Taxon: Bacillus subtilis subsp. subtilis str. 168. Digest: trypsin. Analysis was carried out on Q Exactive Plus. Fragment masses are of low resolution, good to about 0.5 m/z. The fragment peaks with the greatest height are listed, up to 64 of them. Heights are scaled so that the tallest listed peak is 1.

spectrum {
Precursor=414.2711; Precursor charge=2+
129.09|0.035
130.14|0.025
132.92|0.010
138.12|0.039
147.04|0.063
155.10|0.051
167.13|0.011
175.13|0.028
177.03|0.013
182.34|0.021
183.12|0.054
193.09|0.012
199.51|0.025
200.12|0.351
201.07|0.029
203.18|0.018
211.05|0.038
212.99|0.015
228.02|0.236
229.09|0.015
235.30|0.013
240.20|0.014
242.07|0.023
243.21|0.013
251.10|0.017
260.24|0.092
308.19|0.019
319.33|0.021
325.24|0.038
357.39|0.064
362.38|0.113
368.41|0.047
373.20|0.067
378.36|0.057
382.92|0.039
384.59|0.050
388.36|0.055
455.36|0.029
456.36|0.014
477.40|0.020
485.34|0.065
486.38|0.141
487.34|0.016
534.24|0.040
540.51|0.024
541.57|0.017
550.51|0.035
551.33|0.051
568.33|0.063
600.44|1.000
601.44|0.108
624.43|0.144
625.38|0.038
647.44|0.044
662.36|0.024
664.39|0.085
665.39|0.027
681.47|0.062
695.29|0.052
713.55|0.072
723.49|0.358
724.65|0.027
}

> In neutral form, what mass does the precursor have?
That works out to 826.528 Da: (m/z − 1.00728) × 2.

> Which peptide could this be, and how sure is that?
NLNLILK, 0.99

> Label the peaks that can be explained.
- 129.09: y1-H2O
- 147.04: y1
- 200.12: a2
- 211.05: b2-NH3
- 228.02: b2
- 260.24: y2
- 325.24: b3-NH3
- 373.20: y3
- 455.36: b4
- 486.38: y4
- 487.34: y4 M+1
- 551.33: b5-NH3
- 568.33: b5
- 600.44: y5
- 601.44: y5 M+1
- 664.39: b6-NH3
- 665.39: b6-NH3 M+1
- 681.47: b6
- 713.55: y6

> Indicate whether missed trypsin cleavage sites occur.
No missed sites.

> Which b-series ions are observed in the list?
b2, b4, b5 and b6.

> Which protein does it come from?
Teichoic acid poly(glycerol phosphate) polymerase (tagF, P13485), residues 203 to 209.

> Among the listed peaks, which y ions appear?
y1, y2, y3, y4, y5 and y6.